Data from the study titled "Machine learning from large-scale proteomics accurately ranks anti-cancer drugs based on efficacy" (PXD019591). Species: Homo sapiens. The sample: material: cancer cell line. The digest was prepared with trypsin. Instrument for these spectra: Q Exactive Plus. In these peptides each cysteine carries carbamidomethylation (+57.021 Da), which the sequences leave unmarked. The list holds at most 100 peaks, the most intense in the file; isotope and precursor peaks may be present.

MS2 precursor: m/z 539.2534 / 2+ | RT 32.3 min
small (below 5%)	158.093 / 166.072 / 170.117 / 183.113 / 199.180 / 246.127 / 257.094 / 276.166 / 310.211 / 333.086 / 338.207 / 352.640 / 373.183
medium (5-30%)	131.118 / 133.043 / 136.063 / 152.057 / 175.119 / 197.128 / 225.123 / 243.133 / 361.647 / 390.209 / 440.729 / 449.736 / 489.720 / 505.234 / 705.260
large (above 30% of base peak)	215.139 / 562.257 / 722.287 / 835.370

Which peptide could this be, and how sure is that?
ELLCGDNTR
Probability correct: 99%

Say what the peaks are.
722.287 y6 | 562.257 y5 | 215.139 a2 | 835.370 y7 | 390.209 y3 | 243.133 b2 | 133.043 Imm-C(cam) | 361.647 y6(2+) | 175.119 y1 | 225.123 b2-H2O | 705.260 y6-NH3 | 505.234 y4 | 352.640 y6-H2O(2+) | 338.207 b3-H2O | 276.166 y2 | 373.183 y3-NH3 | 333.086 CGD internal | 158.093 y1-NH3

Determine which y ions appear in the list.
y1, y2, y3, y4, y5, y6 and y7.

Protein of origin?
Serotransferrin (TF, Q29443, Bos taurus), residues 247 to 255.

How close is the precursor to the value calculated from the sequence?
The calculated value is m/z 539.2533, and the resulting error is +0.2 ppm.